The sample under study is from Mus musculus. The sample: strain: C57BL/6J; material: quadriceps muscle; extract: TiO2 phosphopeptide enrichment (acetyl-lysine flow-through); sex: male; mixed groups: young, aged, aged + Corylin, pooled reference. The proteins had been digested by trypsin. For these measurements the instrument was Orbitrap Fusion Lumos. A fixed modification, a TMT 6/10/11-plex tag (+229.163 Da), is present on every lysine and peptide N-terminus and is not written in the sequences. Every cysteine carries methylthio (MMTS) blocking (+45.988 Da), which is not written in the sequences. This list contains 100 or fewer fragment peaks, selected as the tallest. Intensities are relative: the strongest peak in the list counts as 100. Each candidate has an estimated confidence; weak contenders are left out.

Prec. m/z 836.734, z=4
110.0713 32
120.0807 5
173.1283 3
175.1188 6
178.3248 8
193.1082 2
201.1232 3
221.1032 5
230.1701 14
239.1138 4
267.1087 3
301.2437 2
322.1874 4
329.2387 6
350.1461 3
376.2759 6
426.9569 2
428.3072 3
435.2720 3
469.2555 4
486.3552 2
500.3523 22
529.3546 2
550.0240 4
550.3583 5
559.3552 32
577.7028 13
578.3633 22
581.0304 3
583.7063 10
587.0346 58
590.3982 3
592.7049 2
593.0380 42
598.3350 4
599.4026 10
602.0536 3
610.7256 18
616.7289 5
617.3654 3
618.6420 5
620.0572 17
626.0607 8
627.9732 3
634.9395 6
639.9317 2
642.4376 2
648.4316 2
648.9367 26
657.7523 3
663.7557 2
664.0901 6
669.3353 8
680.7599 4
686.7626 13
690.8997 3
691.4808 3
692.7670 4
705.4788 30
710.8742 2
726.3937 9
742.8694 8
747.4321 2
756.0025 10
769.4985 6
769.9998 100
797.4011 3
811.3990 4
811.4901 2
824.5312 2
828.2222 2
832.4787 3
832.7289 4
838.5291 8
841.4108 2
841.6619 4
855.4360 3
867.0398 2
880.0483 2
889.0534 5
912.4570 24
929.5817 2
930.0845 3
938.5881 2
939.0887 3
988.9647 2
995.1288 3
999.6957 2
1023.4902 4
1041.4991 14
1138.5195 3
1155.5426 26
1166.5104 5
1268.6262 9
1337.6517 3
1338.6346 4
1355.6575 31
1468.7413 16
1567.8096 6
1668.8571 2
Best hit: VVTLKPTVLEHTVISLNEGEQYLFR
Probability: 99%
Molecular formula: C148[13C]8H253N35[15N]2O43 | Calculated monoisotopic mass: 3342.8957 Da | Bond coverage: 23 of 24 | Protein's organism: Mus musculus | Order taken from the database: P6-T7
Marked peaks: 175.1188 is y1; 322.1874 is y2; 435.2720 is y3; 598.3350 is y4; 726.3937 is y5; 855.4360 is y6; 912.4570 is y7; 1041.4991 is y8; 1155.5426 is y9; 1268.6262 is y10; 1355.6575 is y11; 1468.7413 is y12; 1567.8096 is y13; 1668.8571 is y14; 329.2387 is b1; 428.3072 is b2; 529.3546 is b3; 642.4376 is b4; 999.6957 is b5; 500.3523 is b5++; 599.4026 is b7++; 648.9367 is b8++; 705.4788 is b9++; 769.9998 is b10++; 838.5291 is b11++; 559.3552 is b11+++; 889.0534 is b12++; 593.0380 is b12+++; 938.5881 is b13++; 626.0607 is b13+++; 995.1288 is b14++; 663.7557 is b14+++; 692.7670 is b15+++; 811.4901 is b18+++; 1023.4902 is y8-H2O; 1138.5195 is y9-NH3; 1337.6517 is y11-H2O; 1338.6346 is y11-NH3; 590.3982 is b7-H2O++; 639.9317 is b8-H2O++; 880.0483 is b12-H2O++; 929.5817 is b13-H2O++; 301.2437 is a1; 832.4787 is p-NH3++++; 173.1283 is internal-VT-CO; 201.1232 is internal-VT; 221.1032 is internal-HT-H2O; 239.1138 is internal-HT; 267.1087 is internal-EH; 110.0713 is imm. H; 120.0807 is imm. F; 230.1701 is whole tag; 832.7289 is p-NH3++++ iso1; 930.0845 is b13-H2O++ iso1; 939.0887 is b13++ iso1